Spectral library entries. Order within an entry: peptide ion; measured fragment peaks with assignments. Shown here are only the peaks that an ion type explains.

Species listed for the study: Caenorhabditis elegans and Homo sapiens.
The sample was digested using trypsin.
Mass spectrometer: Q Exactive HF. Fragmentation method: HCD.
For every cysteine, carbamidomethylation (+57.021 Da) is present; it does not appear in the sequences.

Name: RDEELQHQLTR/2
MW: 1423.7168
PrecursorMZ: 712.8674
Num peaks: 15
101.071 171 Imm-Q
110.072 234 Imm-H
157.108 89 y1-H2O+
175.119 676 y1+
272.136 146 b2+
401.182 129 b3+
454.715 131 b7++
518.742 262 b8++
530.220 107 b4+
575.285 106 b9++
703.860 131 precursor-H2O++
704.353 999 precursor-NH3++
771.366 92 b6+
1153.593 116 y9+
1268.624 92 y10+
Est. probability: 99%

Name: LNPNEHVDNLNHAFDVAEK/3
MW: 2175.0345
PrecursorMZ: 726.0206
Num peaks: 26
200.140 279 a2+
211.108 215 b2-NH3+
228.134 362 b2+
258.145 234 y2-H2O+
276.155 196 y2+
300.156 999 int. VAE
341.145 162 int. PNE
347.193 248 y3+
446.267 224 y4+
458.730 143 y8++
561.287 84 y5+
650.311 350 y17+++
692.301 97 int. PNEHVD
708.358 235 y6+
736.364 87 y13++
779.391 316 y7+
804.895 143 y14++
869.421 76 y15++
916.455 132 y8+
919.425 86 b8+
966.456 77 y17-NH3++
974.963 182 y17++
1030.492 93 y9+
1033.470 153 b9+
1143.586 77 y10+
1372.656 102 y12+
Est. probability: 99%

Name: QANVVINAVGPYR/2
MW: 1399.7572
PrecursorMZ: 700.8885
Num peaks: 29
101.072 311 a1+
136.076 493 Imm-Y
155.082 297 int. GP
172.108 255 a2+
175.119 527 y1+
182.093 305 b2-H2O+
183.077 208 b2-NH3+
186.087 111 int. AN
186.124 164 int. NV-CO
200.103 467 b2+
214.119 119 int. NV
296.135 237 b3-H2O+
297.119 635 b3-NH3+
314.145 405 b3+
395.203 249 b4-H2O+
396.188 511 b4-NH3+
413.216 221 b4+
475.229 203 y4-NH3+
492.257 404 y4+
494.275 107 b5-H2O+
495.260 158 b5-NH3+
591.327 197 y5+
662.366 183 y6+
691.885 170 precursor-H2O++
776.406 615 y7+
889.491 999 y8+
988.560 914 y9+
1087.629 238 y10+
1201.671 398 y11+
Est. probability: 99%